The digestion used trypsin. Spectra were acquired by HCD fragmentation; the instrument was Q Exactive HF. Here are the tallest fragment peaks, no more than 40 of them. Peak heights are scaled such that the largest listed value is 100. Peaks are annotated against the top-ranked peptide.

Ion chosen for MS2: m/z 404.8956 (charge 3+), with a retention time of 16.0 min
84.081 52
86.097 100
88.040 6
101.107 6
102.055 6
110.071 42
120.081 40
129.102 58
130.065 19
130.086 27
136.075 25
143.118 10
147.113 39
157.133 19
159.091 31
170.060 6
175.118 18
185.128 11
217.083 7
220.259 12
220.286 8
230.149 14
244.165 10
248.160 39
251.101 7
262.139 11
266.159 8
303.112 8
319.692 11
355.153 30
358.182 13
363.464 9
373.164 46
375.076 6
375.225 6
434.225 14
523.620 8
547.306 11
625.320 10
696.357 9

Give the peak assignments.
84.081 (imm. K-NH3); 86.097 (imm. L/I); 88.040 (imm. D); 101.107 (imm. K); 110.071 (imm. H); 129.102 (y1-H2O); 130.086 (y1-NH3); 147.113 (y1); 159.091 (imm. W); 230.149 (y2-H2O); 248.160 (y2); 266.159 (b2); 434.225 (y4); 547.306 (y5)

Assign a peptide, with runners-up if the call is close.
HKLTWLADTK (near certain, 99%)

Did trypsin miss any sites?
1: after K2.

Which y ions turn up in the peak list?
y1, y2, y4 and y5.